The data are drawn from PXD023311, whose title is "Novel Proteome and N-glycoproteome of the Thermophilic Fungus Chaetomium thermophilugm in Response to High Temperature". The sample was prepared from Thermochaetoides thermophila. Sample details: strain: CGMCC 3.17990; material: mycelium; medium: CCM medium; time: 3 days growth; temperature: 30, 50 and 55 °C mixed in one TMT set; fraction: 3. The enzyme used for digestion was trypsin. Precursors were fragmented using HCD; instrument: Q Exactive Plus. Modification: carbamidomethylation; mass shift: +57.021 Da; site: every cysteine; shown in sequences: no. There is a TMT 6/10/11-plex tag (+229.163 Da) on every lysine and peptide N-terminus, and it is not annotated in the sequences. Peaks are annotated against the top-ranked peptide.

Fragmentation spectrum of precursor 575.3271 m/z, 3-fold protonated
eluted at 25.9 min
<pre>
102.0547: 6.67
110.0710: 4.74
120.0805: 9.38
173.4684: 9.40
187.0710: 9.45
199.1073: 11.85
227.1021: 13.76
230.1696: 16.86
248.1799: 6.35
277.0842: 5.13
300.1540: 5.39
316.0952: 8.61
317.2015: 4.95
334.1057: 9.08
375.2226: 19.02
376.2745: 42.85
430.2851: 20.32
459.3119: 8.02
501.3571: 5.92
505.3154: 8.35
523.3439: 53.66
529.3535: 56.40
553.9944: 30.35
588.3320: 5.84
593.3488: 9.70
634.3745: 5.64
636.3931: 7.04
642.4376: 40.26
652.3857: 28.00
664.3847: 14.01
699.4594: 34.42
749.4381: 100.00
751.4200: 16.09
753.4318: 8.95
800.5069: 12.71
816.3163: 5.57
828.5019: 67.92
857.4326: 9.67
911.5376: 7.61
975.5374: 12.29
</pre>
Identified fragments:
immonium E: 102.0547
immonium F: 120.0805
int GE: 187.0710
int PE-CO: 199.1073
int PE: 227.1021
cleaved tag: 230.1696
int EM(+15.99): 277.0842
int LGE: 300.1540
int GEM(+15.99)-H2O: 316.0952
b1+: 317.2015
int GEM(+15.99): 334.1057
y4++: 375.2226
y1+: 376.2745
b2+: 430.2851
a3+: 501.3571
y2+: 523.3439
b3+: 529.3535
p-CH4SO+++: 553.9944
y3-H2O+: 634.3745
b4+: 642.4376
y3+: 652.3857
b5+: 699.4594
y4+: 749.4381
a6+: 800.5069
b6+: 828.5019
b7-CH4SO+: 911.5376
b7+: 975.5374
Proposed peptide: SLVLGEM(+15.99)PEFK
Est. probability: 0.99
PTMs: oxidation on M7
Error: -2.2 ppm
Bond coverage: 10 of 10
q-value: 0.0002
Protein match: UBX domain-containing protein (CTHT_0069140, G0SH90)
Residues: 347-357
Measured neutral mass: 1722.959 Da
Order not shown by the fragments: none